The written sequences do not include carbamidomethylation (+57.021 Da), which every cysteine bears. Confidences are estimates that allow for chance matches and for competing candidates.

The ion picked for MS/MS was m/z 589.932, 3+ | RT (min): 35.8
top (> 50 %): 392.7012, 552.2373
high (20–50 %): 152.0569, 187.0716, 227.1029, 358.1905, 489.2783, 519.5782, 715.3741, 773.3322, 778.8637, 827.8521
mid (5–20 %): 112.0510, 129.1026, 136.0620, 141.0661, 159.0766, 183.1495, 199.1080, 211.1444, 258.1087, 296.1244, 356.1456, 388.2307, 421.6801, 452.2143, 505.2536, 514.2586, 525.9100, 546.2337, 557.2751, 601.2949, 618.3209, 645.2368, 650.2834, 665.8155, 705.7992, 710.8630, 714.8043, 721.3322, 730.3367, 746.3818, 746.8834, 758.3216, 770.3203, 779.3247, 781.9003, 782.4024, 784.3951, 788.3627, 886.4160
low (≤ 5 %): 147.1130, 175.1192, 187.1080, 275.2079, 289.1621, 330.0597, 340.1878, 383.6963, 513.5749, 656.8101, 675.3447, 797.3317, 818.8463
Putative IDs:
1. IPEESSDKS(ph)PETVNR [0.99]
PTMs: phosphorylation on S9
Share of listed intensity explained: 61%
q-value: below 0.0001
Taxon: Homo sapiens
Stretches of unproven order: S5-D7
Peak annotations: 175.1192 (y1) | 183.1495 (a2) | 199.1080 (internal-PE-CO) | 211.1444 (b2) | 227.1029 (internal-PE) | 289.1621 (y2) | 340.1878 (b3) | 356.1456 (internal-PEE) | 358.1905 (y6^2) | 388.2307 (y3) | 392.7012 (y7-H3PO4^2) | 489.2783 (y4) | 514.2586 (y9-H3PO4^2) | 552.2373 (y14^3) | 557.2751 (parent-H3PO4^3) | 601.2949 (y5-NH3) | 618.3209 (y5) | 645.2368 (internal-PEESSD) | 650.2834 (y11^2) | 665.8155 (y12-H3PO4^2) | 705.7992 (y12-H2O^2) | 714.8043 (y12^2) | 715.3741 (y6) | 730.3367 (y13-H3PO4^2) | 758.3216 (b7) | 770.3203 (y13-H2O^2) | 778.8637 (y14-H3PO4^2) | 779.3247 (y13^2) | 784.3951 (y7-H3PO4) | 797.3317 (b14^2) | 818.8463 (y14-H2O^2) | 827.8521 (y14^2) | 886.4160 (b8)

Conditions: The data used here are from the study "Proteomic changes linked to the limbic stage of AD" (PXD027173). The biological source of the sample is Homo sapiens. Conditions of this sample: material: brain tissue, entorhinal cortex; clinical group: Alzheimer's disease (Braak stage III-IV); extract: Fe(III)-IMAC phosphopeptide enrichment. Enzymatic digestion was performed using trypsin. The spectra come from Q Exactive HF, and fragmentation was by HCD.